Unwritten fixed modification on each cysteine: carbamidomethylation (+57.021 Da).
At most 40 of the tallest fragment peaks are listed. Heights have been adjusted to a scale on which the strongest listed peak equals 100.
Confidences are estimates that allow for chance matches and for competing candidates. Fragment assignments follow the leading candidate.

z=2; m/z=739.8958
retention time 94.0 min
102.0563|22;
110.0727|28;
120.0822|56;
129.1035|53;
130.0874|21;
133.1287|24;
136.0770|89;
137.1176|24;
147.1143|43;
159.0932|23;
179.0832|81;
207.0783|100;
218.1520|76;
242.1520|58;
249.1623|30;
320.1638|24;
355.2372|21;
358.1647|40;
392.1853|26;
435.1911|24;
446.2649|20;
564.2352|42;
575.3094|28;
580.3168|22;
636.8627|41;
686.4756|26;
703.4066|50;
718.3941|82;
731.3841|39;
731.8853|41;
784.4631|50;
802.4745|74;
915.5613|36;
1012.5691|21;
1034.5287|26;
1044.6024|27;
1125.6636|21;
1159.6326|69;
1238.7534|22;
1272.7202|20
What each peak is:
imm. E 102.0563
y1-H2O 129.1035
y1-NH3 130.0874
imm. Y 136.0770
y1 147.1143
a1 179.0832
b1 207.0783
y2 218.1520
b2 320.1638
int(LDE) 358.1647
b3 435.1911
y4 446.2649
b4 564.2352
y5 575.3094
y10++ 580.3168
y11++ 636.8627
y6 703.4066
prec-NH3++ 731.3841
prec-NH3++ M+1 731.8853
y7-H2O 784.4631
y7 802.4745
y8 915.5613
y9 1044.6024
y10 1159.6326
y11 1272.7202
Possible identities:
- (carb)-YLDEIVKEVEAK	confident
Mods: carbamylation on the N-terminus
Theoretical neutral mass: 1477.7664 Da
Mass error: +7.2 ppm
Intensity explained: 70%
Neutral mass: 1477.777 Da

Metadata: Taxonomy: Homo sapiens. Recorded for this sample: extract: whole proteome; method: triplex SILAC (light/medium/heavy), basic reversed-phase fractionation, Q Exactive; silac mix: light lenalidomide 1 uM, medium lenalidomide 10 uM, heavy DMSO; fraction: 03. The peptides result from digestion with trypsin. Fragment ions were generated by HCD.